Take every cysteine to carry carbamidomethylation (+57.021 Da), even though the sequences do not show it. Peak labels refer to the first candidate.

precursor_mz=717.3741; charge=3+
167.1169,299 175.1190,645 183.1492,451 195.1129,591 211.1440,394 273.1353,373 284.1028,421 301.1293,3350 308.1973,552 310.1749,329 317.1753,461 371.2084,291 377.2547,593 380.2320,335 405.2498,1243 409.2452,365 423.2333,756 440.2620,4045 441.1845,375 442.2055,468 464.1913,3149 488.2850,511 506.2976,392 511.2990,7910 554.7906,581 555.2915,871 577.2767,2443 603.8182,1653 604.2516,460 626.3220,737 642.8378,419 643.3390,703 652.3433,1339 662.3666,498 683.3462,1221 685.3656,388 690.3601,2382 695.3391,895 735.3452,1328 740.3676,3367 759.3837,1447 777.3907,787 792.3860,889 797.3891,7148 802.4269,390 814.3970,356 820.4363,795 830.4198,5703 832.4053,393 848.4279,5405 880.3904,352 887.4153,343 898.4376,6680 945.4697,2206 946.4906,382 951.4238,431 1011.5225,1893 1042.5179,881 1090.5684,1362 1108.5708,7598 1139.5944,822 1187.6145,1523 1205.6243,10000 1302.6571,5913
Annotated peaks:
* 175.1190 = y1 +R
* 440.2620 = y4 +PPA
* 511.2990 = y5 +A
* 626.3220 = y6 +D
* 683.3462 = y7 +G
* 740.3676 = y8 +G
* 797.3891 = y9 +G
* 898.4376 = y10 +T
* 1011.5225 = y11 +L
* 1108.5708 = y12 +P
* 554.7906 = y12++
* 1205.6243 = y13 +P
* 301.1293 = b2 +YH
* 464.1913 = b3 +Y
* 577.2767 = b4 +L
* 690.3601 = b5 +I
* 777.3907 = b6 +S
* 848.4279 = b7 +A
* 1139.5944 = b10 +PPP
* 423.2333 = y4-NH3
* 1090.5684 = y12-H2O
* 1187.6145 = y13-H2O
* 642.8378 = y14-H2O++
* 759.3837 = b6-H2O
* 830.4198 = b7-H2O
* 273.1353 = a2
* 662.3666 = a5
* 820.4363 = a7
* 167.1169 = internal PP-CO
* 183.1492 = internal PL-CO
* 195.1129 = internal PP
* 211.1440 = internal PL
* 308.1973 = internal PPL
* 405.2498 = internal PPPL
* 409.2452 = internal PPLT
* 506.2976 = internal PPPLT
Peptide call: YHYLISAPPPLTGGGDAPPAR (99%)
Modifications: none
Calculated mass: 2149.0956 Da
Cleavages seen: 17 of 20
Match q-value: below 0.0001
From protein: AB hydrolase-1 domain-containing protein (SMACR_06471, A0A8S8ZKK3)
Residues: 30-50
Neutral mass: 2149.100 Da

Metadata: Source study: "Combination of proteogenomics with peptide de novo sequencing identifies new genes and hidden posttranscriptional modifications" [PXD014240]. Derived from Sordaria macrospora. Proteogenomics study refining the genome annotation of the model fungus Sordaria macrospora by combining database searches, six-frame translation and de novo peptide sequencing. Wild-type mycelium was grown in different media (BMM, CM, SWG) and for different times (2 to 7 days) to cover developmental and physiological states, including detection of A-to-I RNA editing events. Conditions of this sample: strain: R19027 (wild type); genotype: wild type; genome: PRJNA391581; material: mycelium; time: 7 days; medium: BMM liquid medium; method: trypsin digestion, pH 8. The peptides result from digestion with trypsin.